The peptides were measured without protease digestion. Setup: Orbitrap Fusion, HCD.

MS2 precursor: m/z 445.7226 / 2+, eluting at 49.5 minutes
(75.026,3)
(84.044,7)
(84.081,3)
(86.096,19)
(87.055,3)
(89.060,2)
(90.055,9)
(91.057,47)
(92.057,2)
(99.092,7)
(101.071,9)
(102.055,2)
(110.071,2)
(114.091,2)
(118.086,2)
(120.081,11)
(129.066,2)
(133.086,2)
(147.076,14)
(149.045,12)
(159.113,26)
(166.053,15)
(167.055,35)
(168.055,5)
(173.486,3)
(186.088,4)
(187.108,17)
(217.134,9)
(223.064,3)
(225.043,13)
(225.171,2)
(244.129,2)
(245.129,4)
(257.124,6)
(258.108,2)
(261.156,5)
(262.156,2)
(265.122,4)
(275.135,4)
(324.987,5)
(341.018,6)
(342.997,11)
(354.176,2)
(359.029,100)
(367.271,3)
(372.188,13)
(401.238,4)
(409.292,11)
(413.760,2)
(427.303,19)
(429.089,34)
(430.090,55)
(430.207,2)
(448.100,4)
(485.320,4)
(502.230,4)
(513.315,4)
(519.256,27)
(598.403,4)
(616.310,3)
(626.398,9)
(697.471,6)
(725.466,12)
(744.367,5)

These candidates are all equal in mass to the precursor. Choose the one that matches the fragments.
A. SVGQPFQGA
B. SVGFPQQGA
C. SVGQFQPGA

A (SVGQPFQGA).

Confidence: very strong
Ion assignments: 519.256 = y5 | 159.113 = a2 | 187.108 = b2 | 147.076 = y2 | 372.188 = b4 | 120.081 = Imm-F | 90.055 = y1 | 101.071 = Imm-Q | 84.044 = Imm-Q-NH3 | 257.124 = y3-H2O | 744.367 = b7 | 502.230 = y5-NH3 | 275.135 = y3 | 616.310 = b6 | 258.108 = y3-NH3 | 244.129 = b3 | 354.176 = b4-H2O | 129.066 = y2-H2O | 430.207 = GQPF internal